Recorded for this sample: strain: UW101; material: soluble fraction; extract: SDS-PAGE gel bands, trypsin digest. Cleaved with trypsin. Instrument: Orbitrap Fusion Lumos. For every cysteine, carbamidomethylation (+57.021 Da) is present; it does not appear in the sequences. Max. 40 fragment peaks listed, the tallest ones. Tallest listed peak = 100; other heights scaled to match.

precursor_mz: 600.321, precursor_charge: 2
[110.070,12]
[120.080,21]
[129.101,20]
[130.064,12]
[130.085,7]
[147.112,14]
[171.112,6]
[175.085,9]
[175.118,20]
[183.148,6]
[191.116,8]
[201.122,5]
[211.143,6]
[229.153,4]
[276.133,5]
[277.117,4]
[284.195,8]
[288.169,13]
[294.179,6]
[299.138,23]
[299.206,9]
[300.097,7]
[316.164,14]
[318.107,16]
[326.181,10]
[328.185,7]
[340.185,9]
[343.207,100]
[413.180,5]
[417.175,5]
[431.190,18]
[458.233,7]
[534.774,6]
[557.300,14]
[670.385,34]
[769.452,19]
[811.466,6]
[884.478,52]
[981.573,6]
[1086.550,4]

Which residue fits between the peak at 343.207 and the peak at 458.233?
The observed gap, 115.026, agrees with the residue mass of aspartate (D), 115.027.

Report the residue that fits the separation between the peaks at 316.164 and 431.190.
The residue matching the gap of 115.026 is aspartate (D), residue mass 115.027.

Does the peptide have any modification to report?
Yep: oxidation on W2.

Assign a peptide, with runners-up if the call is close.
LW[+15.9949]DVLVDPAR (90%)

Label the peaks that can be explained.
175.118 [y1]; 288.169 [a2]; 316.164 [b2]; 318.107 [internal W[+15.9949]D]; 326.181 [y3-NH3]; 328.185 [internal DVL]; 343.207 [y3]; 413.180 [b3-H2O]; 417.175 [internal W[+15.9949]DV]; 431.190 [b3]; 458.233 [y4]; 534.774 [y9-H2O++]; 557.300 [y5]; 670.385 [y6]; 769.452 [y7]; 884.478 [y8]; 1086.550 [y9]